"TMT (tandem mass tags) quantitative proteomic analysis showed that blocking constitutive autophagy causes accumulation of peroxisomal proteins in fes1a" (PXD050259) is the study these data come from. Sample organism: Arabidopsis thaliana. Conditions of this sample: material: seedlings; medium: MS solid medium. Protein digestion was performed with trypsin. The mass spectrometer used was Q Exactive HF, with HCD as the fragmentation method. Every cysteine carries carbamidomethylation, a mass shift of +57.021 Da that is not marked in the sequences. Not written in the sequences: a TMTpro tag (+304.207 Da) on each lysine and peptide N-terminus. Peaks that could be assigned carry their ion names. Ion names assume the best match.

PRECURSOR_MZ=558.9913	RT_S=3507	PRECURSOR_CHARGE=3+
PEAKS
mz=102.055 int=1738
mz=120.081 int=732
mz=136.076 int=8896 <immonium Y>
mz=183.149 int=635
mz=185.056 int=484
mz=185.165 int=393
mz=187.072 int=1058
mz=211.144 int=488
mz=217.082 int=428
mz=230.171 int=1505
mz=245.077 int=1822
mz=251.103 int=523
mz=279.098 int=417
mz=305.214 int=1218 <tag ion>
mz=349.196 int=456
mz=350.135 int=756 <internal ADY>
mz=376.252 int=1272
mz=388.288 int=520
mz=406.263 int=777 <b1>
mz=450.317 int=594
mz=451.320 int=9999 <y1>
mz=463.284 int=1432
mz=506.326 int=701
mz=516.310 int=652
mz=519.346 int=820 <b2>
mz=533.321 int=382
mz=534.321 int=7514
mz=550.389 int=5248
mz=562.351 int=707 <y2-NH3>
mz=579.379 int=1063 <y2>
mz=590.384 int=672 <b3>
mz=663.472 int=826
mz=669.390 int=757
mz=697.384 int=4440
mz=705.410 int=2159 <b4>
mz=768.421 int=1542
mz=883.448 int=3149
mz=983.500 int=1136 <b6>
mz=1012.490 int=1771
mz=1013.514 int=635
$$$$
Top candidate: TLADYDIQK - confident
Backbone bonds with an ion: 7 of 8 | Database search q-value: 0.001 | Stretches of unproven order: Y5-D6